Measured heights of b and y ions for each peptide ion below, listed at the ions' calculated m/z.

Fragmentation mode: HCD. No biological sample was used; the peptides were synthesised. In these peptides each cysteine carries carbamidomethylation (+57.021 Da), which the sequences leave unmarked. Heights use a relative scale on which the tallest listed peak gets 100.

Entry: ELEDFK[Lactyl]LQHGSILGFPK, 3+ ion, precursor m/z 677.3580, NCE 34
147.113 : 21 y1
243.134 : 17 b2
244.166 : 100 y2
391.234 : 9 y3
448.255 : 19 y4
478.272 : 18 y9^2
561.340 : 13 y5
598.843 : 13 y11^2
674.424 : 4 y6
698.901 : 24 y12^2
761.456 : 5 y7
772.435 : 16 y13^2
818.477 : 31 y8
829.949 : 16 y14^2
894.470 : 12 y15^2
955.536 : 35 y9
1083.595 : 13 y10
1196.679 : 13 y11

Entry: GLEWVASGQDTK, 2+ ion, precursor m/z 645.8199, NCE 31
147.113 : 73 y1
171.113 : 70 b2
248.160 : 18 y2
300.155 : 43 b3
363.187 : 18 y3
496.246 : 12 y9^2
548.267 : 26 y5
585.303 : 16 b5
635.299 : 28 y6
706.337 : 100 y7
805.405 : 52 y8
991.484 : 17 y9
1120.527 : 20 y10

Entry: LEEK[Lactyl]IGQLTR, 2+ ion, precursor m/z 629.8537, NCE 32
175.119 : 14 y1
243.134 : 47 b2
276.167 : 12 y2
372.177 : 12 b3
389.251 : 15 y3
444.269 : 3 y7^2
508.790 : 1 y8^2
517.309 : 7 y4
572.293 : 16 b4
574.331 : 100 y5
685.377 : 4 b5
687.415 : 59 y6
742.398 : 2 b6
870.457 : 1 b7
887.531 : 19 y7
983.541 : 1 b8
1016.573 : 40 y8
1145.616 : 11 y9

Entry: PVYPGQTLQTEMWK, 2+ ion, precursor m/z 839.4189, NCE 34
147.113 : 13 y1
197.128 : 100 b2
333.192 : 14 y2
360.192 : 20 b3
457.245 : 3 b4
464.233 : 8 y3
468.236 : 1 y7^2
593.275 : 5 y4
642.325 : 2 b6
659.827 : 17 y11^2
694.323 : 13 y5
741.358 : 10 y12^2
822.381 : 12 y6
935.466 : 11 y7
1036.513 : 19 y8
1164.572 : 6 y9
1214.605 : 2 b11
1221.593 : 20 y10
1318.646 : 65 y11
1481.709 : 11 y12

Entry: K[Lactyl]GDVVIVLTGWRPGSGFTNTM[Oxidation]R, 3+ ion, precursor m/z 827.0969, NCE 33
175.119 : 12 y1
258.145 : 23 b2
373.172 : 100 b3
472.240 : 36 b4
571.309 : 17 b5
620.299 : 1 y11^2
684.393 : 5 b6
713.338 : 3 y12^2
741.849 : 12 y13^2
783.461 : 1 b7
792.373 : 15 y14^2
848.915 : 27 y15^2
898.449 : 37 y16^2
954.991 : 56 y17^2
1004.525 : 41 y18^2
1054.059 : 9 y19^2
1079.568 : 18 b20^2
1083.489 : 7 y10
1111.573 : 12 y20^2
1140.084 : 11 y21^2

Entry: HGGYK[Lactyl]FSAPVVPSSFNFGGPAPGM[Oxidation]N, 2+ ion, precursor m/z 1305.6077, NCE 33
133.061 : 1 y1
195.088 : 4 b2
252.109 : 4 b3
280.096 : 12 y2
337.118 : 9 y3
415.172 : 6 b4
434.170 : 100 y4
505.208 : 3 y5
602.260 : 11 y6
615.289 : 17 b5
659.282 : 6 y7
716.303 : 5 y8
762.357 : 15 b6
849.389 : 10 b7
863.372 : 2 y9
874.426 : 3 b16^2
920.426 : 28 b8
977.415 : 1 y10
1017.479 : 4 b9
1098.525 : 2 y21^2
1116.547 : 15 b10
1215.616 : 24 b11
1395.600 : 3 y14

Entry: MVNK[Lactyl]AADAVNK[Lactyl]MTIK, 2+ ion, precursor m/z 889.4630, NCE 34
147.113 : 100 y1
231.116 : 32 b2
260.197 : 33 y2
345.159 : 35 b3
361.245 : 22 y3
492.285 : 24 y4
545.275 : 28 b4
616.312 : 10 b5
692.401 : 28 y5
802.376 : 13 b7
806.444 : 37 y6
905.512 : 23 y7
976.550 : 29 y8
1091.577 : 23 y9
1162.614 : 54 y10
1233.651 : 53 y11

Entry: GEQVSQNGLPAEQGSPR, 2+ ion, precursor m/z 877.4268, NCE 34
175.119 : 5 y1
187.071 : 11 b2
272.172 : 9 y2
315.130 : 30 b3
359.204 : 2 y3
414.198 : 5 b4
416.225 : 7 y4
421.212 : 2 y8^2
501.230 : 3 b5
544.284 : 11 y5
629.289 : 1 b6
673.326 : 4 y6
743.332 : 1 b7
744.363 : 4 y7
800.353 : 1 b8
841.416 : 100 y8
913.437 : 1 b9
954.500 : 6 y9
1011.522 : 24 y10
1125.565 : 26 y11
1253.623 : 12 y12
1340.655 : 39 y13
1439.724 : 6 y14

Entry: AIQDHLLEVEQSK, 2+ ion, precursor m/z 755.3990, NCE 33
147.113 : 68 y1
185.128 : 29 b2
234.145 : 100 y2
313.187 : 16 b3
362.203 : 34 y3
428.214 : 11 b4
491.246 : 48 y4
541.796 : 33 y9^2
565.273 : 67 b5
590.314 : 43 y5
599.309 : 8 y10^2
663.338 : 24 y11^2
678.357 : 83 b6
719.357 : 49 y6
719.880 : 11 y12^2
791.441 : 49 b7
832.441 : 100 y7
920.484 : 85 b8
945.525 : 64 y8
1019.552 : 38 b9
1082.584 : 37 y9
1148.595 : 55 b10
1197.611 : 44 y10
1276.653 : 18 b11
1325.670 : 14 y11
1363.685 : 8 b12

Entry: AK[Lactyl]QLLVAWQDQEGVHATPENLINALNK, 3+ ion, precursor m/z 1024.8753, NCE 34
147.113 : 14 y1
261.156 : 43 y2
272.160 : 100 b2
374.240 : 16 y3
400.219 : 92 b3
445.277 : 16 y4
513.303 : 43 b4
559.320 : 40 y5
626.387 : 28 b5
672.404 : 16 y6
677.362 : 4 b11^2
725.456 : 9 b6
785.488 : 6 y7
796.493 : 4 b7
899.531 : 6 y8
924.484 : 5 y17^2
974.500 : 4 b17^2
981.998 : 6 y18^2
1125.626 : 47 y10
1139.067 : 14 y20^2
1174.585 : 44 y21^2
1224.119 : 17 y22^2
1226.674 : 24 y11
1280.661 : 15 y23^2
1297.711 : 24 y12
1434.770 : 24 y13
1590.860 : 12 y15
1719.902 : 6 y16

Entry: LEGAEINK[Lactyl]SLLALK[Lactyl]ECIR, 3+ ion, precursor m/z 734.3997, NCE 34
175.119 : 100 y1
243.134 : 62 b2
288.203 : 21 y2
300.155 : 16 b3
371.193 : 22 b4
464.243 : 17 b8^2
500.235 : 24 b5
613.319 : 33 b6
727.362 : 9 b7
927.478 : 16 b8
1014.510 : 39 b9
1127.594 : 24 b10
1240.678 : 8 b11

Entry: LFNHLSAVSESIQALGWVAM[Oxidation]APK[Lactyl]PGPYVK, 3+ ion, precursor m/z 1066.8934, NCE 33
147.113 : 3 y1
246.181 : 3 y2
261.160 : 1 b2
375.203 : 1 b3
409.245 : 1 y3
479.274 : 3 y8^2
485.261 : 1 b9^2
506.297 : 8 y4
512.262 : 4 b4
514.792 : 1 y9^2
549.783 : 1 b10^2
563.319 : 4 y5
593.299 : 4 b11^2
625.346 : 9 b5
649.841 : 1 b12^2
660.372 : 100 y6
712.378 : 6 b6
713.870 : 6 b13^2
749.388 : 11 b14^2
766.403 : 2 y13^2
783.415 : 9 b7
805.930 : 2 b15^2
834.441 : 3 b16^2
860.488 : 3 y7
882.483 : 22 b8
927.481 : 3 b17^2
957.540 : 39 y8
969.515 : 3 b9
977.015 : 1 b18^2
1012.534 : 1 b19^2
1028.578 : 17 y9
1098.558 : 7 b10
1175.613 : 9 y10
1185.590 : 11 b11
1246.650 : 22 y11
1298.674 : 5 b12
1345.718 : 10 y12
1426.733 : 6 b13
1469.760 : 1 y27^2
1497.770 : 8 b14
1531.798 : 3 y13
1588.819 : 8 y14
1610.854 : 5 b15
1667.875 : 6 b16
1701.903 : 1 y15
1853.954 : 1 b17
1953.023 : 1 b18